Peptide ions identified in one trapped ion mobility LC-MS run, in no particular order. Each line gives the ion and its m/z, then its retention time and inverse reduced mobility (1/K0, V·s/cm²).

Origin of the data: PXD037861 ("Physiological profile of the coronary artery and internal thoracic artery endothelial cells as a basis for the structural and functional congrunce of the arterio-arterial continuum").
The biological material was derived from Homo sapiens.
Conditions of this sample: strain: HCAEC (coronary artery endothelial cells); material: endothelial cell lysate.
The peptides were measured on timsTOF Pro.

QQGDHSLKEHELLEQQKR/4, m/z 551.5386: 9.4 min, 1/K0 0.859
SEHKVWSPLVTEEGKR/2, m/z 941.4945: 14.3 min, 1/K0 1.137
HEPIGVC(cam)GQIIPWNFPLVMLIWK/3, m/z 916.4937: 47.1 min, 1/K0 1.026
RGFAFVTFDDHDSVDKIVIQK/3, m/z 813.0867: 29.1 min, 1/K0 1.019
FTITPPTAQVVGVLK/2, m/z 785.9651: 33.4 min, 1/K0 1.069
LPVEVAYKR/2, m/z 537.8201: 14.5 min, 1/K0 0.912
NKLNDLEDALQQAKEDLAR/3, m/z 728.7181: 34.6 min, 1/K0 0.971
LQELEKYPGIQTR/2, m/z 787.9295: 17.6 min, 1/K0 1.086
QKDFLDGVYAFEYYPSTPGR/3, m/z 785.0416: 34.0 min, 1/K0 0.942
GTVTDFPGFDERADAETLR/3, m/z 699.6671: 26.1 min, 1/K0 0.894
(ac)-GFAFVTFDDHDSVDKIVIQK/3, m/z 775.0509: 35.9 min, 1/K0 1.002
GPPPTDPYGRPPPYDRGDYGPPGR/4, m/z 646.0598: 17.8 min, 1/K0 0.925
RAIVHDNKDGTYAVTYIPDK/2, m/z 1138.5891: 16.3 min, 1/K0 1.261
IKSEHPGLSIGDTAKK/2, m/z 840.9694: 9.7 min, 1/K0 1.098